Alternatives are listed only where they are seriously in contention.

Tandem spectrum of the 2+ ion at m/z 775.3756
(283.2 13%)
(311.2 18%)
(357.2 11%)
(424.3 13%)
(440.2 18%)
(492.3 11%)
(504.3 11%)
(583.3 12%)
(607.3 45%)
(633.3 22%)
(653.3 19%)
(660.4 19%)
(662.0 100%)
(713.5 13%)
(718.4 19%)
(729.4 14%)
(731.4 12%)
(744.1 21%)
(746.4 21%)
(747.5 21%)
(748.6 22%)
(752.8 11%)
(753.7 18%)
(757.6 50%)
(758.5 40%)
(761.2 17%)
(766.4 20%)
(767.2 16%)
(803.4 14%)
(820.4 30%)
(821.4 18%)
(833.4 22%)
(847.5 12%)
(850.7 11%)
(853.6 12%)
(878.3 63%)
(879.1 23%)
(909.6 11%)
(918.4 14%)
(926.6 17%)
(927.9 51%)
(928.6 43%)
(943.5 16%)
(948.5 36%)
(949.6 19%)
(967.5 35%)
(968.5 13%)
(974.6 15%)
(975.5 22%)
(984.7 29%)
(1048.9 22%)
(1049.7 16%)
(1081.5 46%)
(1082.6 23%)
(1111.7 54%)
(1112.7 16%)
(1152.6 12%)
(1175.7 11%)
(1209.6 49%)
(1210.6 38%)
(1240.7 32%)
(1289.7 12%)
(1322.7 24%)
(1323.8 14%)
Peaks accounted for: [(492.3, "y(4)+"), (607.3, "y(5)+ +D"), (820.4, "y(7)+ +NV"), (967.5, "y(8)+ +F"), (1081.5, "y(9)+ +N"), (1152.6, "y(10)+ +A"), (1209.6, "y(11)+ +G"), (1322.7, "y(12)+ +L"), (662.0, "y(12)++"), (583.3, "b(6)+"), (943.5, "b(9)+ +FNV"), (803.4, "y(7)-NH3+"), (713.5, "b(7)-NH3+"), (926.6, "b(9)-NH3+"), (766.4, "precursor-H2O++"), (821.4, "y(7)+ iso1"), (968.5, "y(8)+ iso1"), (1082.6, "y(9)+ iso1"), (1210.6, "y(11)+ iso1"), (1323.8, "y(12)+ iso1")]
Call: LNLGANFNVDTDEK - 0.99
Formula: C66H104N18O25
Mass error: -3.5 ppm
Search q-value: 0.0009
Source protein: ATP-dependent helicase/nuclease subunit A (addA, Q18AN9)
Taxon: Clostridioides difficile
Stretches of unproven order: L1-N2, N8-V9, T11-K14

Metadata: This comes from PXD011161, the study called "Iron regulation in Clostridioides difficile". In terms of species, the sample is from Clostridioides difficile 050-P50-2011. The study examines how Clostridioides difficile adapts to iron limitation and what role the ferric uptake regulator Fur plays, using transcriptomics, proteomics and metabolomics. Wild type and a fur mutant were grown in minimal medium with low (0.2 µM) or high (15 µM) iron and harvested in exponential phase. The sample: material: cells (cytoplasmic proteome); genotype: wild type; treatment: high iron; dose: 15 µM iron; time: exponential growth phase; medium: Clostridium difficile minimal medium (CDMM). Proteins were proteolysed with trypsin. For these measurements the instrument was LTQ Orbitrap Elite and fragmentation was done by CID. MS2 resolution: low (0.5 m/z tolerance).